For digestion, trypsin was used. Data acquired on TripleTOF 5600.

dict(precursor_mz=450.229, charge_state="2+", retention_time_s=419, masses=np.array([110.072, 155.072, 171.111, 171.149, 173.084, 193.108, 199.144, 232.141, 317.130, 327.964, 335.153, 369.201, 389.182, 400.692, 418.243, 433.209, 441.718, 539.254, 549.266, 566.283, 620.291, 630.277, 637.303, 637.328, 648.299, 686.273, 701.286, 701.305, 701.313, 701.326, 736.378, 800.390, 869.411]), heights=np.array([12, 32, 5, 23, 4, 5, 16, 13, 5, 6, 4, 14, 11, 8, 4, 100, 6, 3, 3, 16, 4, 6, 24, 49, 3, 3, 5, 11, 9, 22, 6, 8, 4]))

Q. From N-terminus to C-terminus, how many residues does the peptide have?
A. Peptide length = 8 residues.

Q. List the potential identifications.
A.
* VVANM[+15.9949]HGR: confident

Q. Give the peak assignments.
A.
110.072,Imm-H
171.149,a2
199.144,b2
232.141,y2
369.201,y3
400.692,y7^2+
441.718,p-17^2+
566.283,y5-64
630.277,y5
701.313,y6
736.378,y7-64
800.390,y7

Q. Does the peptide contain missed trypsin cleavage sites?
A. Missed cleavages: none.